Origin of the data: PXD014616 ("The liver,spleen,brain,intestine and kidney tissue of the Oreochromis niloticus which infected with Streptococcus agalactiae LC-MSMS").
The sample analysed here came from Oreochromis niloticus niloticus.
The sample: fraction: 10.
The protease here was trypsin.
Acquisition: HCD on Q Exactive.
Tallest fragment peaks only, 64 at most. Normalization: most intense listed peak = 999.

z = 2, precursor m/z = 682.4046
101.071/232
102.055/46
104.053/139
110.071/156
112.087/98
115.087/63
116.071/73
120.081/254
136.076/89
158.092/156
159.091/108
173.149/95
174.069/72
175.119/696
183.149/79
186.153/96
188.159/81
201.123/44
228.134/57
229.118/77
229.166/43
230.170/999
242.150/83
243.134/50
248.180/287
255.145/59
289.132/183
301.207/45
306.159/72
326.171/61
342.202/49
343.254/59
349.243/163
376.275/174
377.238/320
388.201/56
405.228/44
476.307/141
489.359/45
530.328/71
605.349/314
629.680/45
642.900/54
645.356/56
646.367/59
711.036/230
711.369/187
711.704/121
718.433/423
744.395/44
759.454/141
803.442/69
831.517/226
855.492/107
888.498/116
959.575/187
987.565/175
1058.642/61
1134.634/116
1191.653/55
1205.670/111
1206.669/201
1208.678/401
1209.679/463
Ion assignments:
  175.119 y1 +R
  306.159 y2 +M
  405.228 y3 +V
  646.367 y5 +IQ
  759.454 y6 +L
  888.498 y7 +E
  987.565 y8 +V
  377.238 b1 +[+229.1629]-F
  476.307 b2 +V
  605.349 b3 +E
  718.433 b4 +L
  831.517 b5 +I
  959.575 b6 +Q
  1058.642 b7 +V
  158.092 y1-NH3
  289.132 y2-NH3
  388.201 y3-NH3
  349.243 a1
  201.123 internal VE-CO
  228.134 internal QV
  229.118 internal VE
  242.150 internal IQ
  243.134 internal EL
  342.202 internal VEL
  101.071 Imm-Q
  102.055 Imm-E
  104.053 Imm-M
  112.087 Imm-R-NH3
  120.081 Imm-F
  230.170 whole tag
Possible peptides: {"[+229.1629]-FVELIQVMR": "confident"}
Precursor mass error: +3.7 ppm
Share of listed intensity explained: 58%
Neutral mass: 1362.795 Da
Order taken from the database: none